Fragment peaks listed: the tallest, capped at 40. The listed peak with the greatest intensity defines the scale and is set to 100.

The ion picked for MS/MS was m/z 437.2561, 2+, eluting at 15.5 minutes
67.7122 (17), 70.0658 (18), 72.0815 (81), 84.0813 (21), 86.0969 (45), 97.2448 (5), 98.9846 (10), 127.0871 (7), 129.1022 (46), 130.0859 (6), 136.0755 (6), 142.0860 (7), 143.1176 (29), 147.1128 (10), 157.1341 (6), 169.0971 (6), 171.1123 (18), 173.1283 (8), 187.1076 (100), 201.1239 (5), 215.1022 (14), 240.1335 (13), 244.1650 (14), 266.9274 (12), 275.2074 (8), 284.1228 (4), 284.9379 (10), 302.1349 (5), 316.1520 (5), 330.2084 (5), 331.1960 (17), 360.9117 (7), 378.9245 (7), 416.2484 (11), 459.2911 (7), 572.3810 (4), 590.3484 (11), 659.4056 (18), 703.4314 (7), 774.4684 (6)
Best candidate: DVSLKSPK
Est. probability: 99%
Other possibilities: none
Modified residues: none | Calculated monoisotopic mass: 872.4967 Da | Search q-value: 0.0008 | Protein match: Vitamin K-dependent protein C (Proc, P31394) | Neutral mass: 872.498 Da | Stretches of unproven order: D1-V2
Labelled peaks: 70.07 is P immonium, 72.08 is V immonium, 84.08 is K-NH3 immonium, 86.10 is L/I immonium, 129.10 is y1-H2O+, 130.09 is y1-NH3+, 147.11 is y1+, 173.13 is int(SL-CO), 187.11 is a2+, 201.12 is int(SL), 215.10 is b2+, 244.17 is y2+, 284.12 is b3-H2O+, 302.13 is b3+, 330.21 is y6++, 331.20 is y3+, 416.25 is int(SLKS), 459.29 is y4+, 572.38 is y5+, 659.41 is y6+

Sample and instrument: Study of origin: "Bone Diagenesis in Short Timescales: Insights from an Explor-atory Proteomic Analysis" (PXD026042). organism=Rattus rattus. Bone decalcified in 10% formic acid; the insoluble pellet was extracted with guanidine hydrochloride, buffer-exchanged, reduced, alkylated, trypsin-digested and C18-desalted; nanoLC-MS/MS on a Q Exactive Plus with a top-10 DDA method. Conditions of this sample: material: limb bone; extract: acid-insoluble guanidine hydrochloride extract. The proteins had been digested by trypsin.